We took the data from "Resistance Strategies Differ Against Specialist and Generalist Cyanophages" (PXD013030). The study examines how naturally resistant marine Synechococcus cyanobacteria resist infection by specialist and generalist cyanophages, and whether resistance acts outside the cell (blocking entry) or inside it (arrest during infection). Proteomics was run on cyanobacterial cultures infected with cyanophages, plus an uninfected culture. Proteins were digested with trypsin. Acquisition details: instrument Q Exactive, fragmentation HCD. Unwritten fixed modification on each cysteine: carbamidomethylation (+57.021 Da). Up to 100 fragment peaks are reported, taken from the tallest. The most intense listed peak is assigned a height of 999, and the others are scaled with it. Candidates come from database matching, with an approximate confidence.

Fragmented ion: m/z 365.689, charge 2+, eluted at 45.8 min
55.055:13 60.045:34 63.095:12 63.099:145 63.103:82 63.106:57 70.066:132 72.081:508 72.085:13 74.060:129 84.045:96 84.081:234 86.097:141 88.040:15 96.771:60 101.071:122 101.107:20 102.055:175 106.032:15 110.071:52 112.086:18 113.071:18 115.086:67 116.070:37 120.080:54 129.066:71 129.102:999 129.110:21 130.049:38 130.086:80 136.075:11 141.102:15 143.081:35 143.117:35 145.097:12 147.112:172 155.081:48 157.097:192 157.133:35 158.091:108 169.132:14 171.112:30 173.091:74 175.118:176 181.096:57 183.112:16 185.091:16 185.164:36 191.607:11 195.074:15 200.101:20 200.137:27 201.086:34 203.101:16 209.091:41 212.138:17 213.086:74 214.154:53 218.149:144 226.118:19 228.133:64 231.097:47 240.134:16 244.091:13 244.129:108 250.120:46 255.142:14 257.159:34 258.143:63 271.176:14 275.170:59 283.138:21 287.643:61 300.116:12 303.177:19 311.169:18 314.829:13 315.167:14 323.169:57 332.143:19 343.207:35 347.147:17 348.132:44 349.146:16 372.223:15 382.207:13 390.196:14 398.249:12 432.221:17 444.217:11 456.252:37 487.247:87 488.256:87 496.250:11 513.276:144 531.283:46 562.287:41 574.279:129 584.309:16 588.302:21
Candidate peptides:
- GVSPDQK (0.95)
Modified residues: none | Calculated monoisotopic mass: 729.3657 Da | Matched intensity: 51% | Cleavages seen: 5 of 6 | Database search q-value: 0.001 | Precursor neutral mass: 729.363 Da | Residues whose order the peaks leave open: G1-V2
Peak labels: 60.05 [immonium S]; 70.07 [immonium P]; 72.08 [immonium V]; 84.05 [immonium Q-17]; 84.08 [immonium K-17]; 88.04 [immonium D]; 101.07 [immonium Q]; 101.11 [immonium K]; 129.10 [a2]; 130.09 [y1-17]; 147.11 [y1]; 157.10 [b2]; 185.09 [int SP]; 213.09 [int PD]; 226.12 [b3-18]; 244.09 [int DQ]; 244.13 [b3]; 257.16 [y2-18]; 258.14 [y2-17]; 275.17 [y2]; 287.64 [y5^2]; 300.12 [int SPD]; 323.17 [b4-18]; 390.20 [y3]; 487.25 [y4]; 574.28 [y5]